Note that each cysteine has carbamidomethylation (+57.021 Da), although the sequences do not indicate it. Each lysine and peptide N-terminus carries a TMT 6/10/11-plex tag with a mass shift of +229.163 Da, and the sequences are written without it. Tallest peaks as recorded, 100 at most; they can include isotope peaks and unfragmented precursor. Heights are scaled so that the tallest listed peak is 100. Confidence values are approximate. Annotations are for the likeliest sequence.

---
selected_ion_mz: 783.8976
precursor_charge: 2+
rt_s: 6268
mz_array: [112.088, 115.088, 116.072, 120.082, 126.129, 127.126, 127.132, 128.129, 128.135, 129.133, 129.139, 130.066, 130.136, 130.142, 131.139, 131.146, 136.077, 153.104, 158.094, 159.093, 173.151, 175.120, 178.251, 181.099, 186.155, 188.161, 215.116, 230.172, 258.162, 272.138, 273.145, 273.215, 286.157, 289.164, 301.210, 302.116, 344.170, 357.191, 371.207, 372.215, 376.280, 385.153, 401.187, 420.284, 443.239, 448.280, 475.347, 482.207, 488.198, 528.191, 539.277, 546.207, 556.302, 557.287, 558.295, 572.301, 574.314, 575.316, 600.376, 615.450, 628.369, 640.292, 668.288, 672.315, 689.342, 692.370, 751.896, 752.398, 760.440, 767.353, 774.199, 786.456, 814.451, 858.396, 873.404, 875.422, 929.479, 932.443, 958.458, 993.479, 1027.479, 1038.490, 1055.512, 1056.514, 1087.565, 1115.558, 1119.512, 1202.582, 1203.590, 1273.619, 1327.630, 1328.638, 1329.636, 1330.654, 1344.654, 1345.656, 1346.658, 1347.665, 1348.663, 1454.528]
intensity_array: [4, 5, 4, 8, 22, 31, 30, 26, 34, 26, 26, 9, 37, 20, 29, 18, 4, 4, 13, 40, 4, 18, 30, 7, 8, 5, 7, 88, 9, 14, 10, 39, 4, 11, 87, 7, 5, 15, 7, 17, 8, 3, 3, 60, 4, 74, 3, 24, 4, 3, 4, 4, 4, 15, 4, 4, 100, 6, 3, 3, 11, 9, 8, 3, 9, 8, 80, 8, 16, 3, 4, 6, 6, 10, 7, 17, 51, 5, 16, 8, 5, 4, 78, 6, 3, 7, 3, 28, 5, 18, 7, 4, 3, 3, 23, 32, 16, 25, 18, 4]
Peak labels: y5 at 574.314 | cleaved tag at 230.172 | b1 at 301.210 | parent-CH4SO 2+ at 751.896 | y9-CH4SO at 1055.512 | b2 at 448.280 | a2 at 420.284 | b6-CH4SO at 929.479 | imm. W at 159.093 | a1 at 273.215 | tag reporter at 130.136 | tag reporter at 128.135 | tag reporter at 127.126 | tag reporter at 127.132 | tag reporter at 131.139 | y10-CH4SO at 1202.582 | tag reporter at 128.129 | tag reporter at 129.139 | tag reporter at 129.133 | tag reporter at 126.129 | tag reporter at 130.142 | tag reporter at 131.146 | y1 at 175.120 | y7 at 875.422 | y8-CH4SO at 958.458 | y5-NH3 at 557.287 | y3-NH3 at 272.138 | y1-NH3 at 158.094 | b4-CH4SO at 628.369 | y3 at 289.164 | y7-NH3 at 858.396 | int WV-CO at 258.162 | y6 at 689.342 | imm. F at 120.082 | b6 at 993.479 | b4 at 692.370 | parent-CH4SO 2+ M+1 at 752.398 | int WD at 302.116 | b7-CH4SO at 1115.558 | y2-NH3 at 215.116 | y4-NH3 at 371.207 | y5 M+1 at 575.316 | y9-CH4SO M+1 at 1056.514 | b5-CH4SO at 814.451 | y10-CH4SO M+1 at 1203.590 | imm. R-NH3 at 112.088 | int WV at 286.157 | y5-NH3 M+1 at 558.295 | int WDW at 488.198 | int PM(+15.99)WD at 546.207 | y9 at 1119.512 | y6-NH3 at 672.315 | int DWV at 401.187
Proposed sequence: AFPM(+15.99)WDWVGGR [confident]
Chemical formula: C71[13C]4H104N17[15N]O17S; Precursor mass error: +9.8 ppm; Explained intensity: 76%; Backbone bonds with an ion: 7 of 10; Measured neutral mass: 1565.781 Da

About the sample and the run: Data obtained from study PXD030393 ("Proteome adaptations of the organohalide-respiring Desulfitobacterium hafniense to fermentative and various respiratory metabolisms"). Sample organism: Desulfitobacterium hafniense DCB-2. Proteolytic enzyme: trypsin. The instrument was Orbitrap Fusion Lumos, and the fragmentation method was HCD.